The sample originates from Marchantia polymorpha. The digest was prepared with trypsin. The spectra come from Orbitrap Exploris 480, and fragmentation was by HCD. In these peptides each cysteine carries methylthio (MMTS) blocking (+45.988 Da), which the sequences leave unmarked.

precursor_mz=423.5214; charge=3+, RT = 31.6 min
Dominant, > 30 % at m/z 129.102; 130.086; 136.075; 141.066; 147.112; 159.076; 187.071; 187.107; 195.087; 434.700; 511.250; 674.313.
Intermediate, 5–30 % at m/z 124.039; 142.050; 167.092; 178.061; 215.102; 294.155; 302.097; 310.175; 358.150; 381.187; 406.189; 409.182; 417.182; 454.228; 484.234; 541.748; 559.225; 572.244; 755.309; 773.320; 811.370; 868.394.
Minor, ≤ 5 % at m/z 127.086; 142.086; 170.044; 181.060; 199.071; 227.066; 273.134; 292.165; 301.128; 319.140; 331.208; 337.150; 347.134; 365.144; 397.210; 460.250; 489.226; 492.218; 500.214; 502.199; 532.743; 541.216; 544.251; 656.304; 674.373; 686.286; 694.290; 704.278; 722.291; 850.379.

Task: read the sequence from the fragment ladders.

At charge 3+, a precursor m/z of 423.5214 gives a neutral mass of 1267.542 Da.

y ladder as read from the C-terminus, with water plus a proton (19.018) as the base:
y1 147.112: +128.094 = K
y2 310.175: +163.063 = Y
y3 397.210: +87.035 = S
y4 454.228: +57.018 = G
y5 511.250: +57.022 = G
y6 674.313: +163.063 = Y
y7 811.370: +137.057 = H
y8 868.394: +57.024 = G
Beyond the last y ion, up to the whole peptide (MH+): 400.16 = a gap of unknown composition

b series, reading in from the N-terminus, initial value a proton (1.007):
b(n) 187.071: +186.064 = maybe W, or A + D, or E + G; order not shown
b(n) 302.097: +115.026 = D

From b 302.097, y 868.394 and the neutral mass: 99.07 = V

So far the sequence reads (186.064 Da)DVGHYGGSYK, with masses in place of the unread parts.

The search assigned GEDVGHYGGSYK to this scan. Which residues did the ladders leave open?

186.064 Da is GE, whose residues add up to 186.064.
The peptide's calculated mass is 1267.547 Da.

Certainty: 0.99
Peak assignments:
129.10,y1-H2O
130.09,y1-NH3
136.08,imm(Y)
147.11,y1
159.08,a2
167.09,internal-GH-CO
187.07,b2
187.11,internal-DV-CO
195.09,internal-GH
215.10,internal-DV
273.13,internal-HY-CO
292.17,y2-H2O
294.16,internal-VGH
301.13,internal-HY
302.10,b3
310.18,y2
358.15,internal-GHY
365.14,internal-YGGS
397.21,y3
406.19,y7++
409.18,internal-DVGH
434.70,y8++
454.23,y4
484.23,y9++
511.25,y5
532.74,y10-H2O++
541.75,y10++
656.30,y6-H2O
674.31,y6
811.37,y7
850.38,y8-H2O
868.39,y8